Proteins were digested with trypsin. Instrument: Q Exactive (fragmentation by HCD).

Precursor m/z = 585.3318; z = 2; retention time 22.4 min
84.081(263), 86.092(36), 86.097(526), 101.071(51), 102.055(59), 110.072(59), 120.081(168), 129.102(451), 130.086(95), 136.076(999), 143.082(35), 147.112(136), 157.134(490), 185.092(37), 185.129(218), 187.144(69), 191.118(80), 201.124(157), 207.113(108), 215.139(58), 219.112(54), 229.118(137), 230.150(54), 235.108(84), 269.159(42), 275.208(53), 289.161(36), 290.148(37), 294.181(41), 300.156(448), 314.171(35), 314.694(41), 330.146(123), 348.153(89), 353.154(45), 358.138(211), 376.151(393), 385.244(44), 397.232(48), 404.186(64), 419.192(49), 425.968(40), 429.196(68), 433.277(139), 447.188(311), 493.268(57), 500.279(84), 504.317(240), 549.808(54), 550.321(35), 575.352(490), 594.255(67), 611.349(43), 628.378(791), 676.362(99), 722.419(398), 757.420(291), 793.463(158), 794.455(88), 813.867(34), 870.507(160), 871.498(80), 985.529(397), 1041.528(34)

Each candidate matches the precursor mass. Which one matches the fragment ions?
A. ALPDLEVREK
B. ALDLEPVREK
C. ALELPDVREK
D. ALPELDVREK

The answer is B. Matched fragment ions of the b and y series: 5 for A, 10 for B, 6 for C and 5 for D.

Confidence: 0.99
Peak labels: y5 (628.378), immonium L/I (86.097), a2 (157.134), y1-H2O (129.102), b3 (300.156), y8 (985.529), y6 (757.420), immonium K-NH3 (84.081), b2 (185.129), y7 (870.507), y1 (147.112), y1-NH3 (130.086), immonium E (102.055), y8++ (493.268), y9++ (549.808), y5-NH3 (611.349), y5++ (314.694)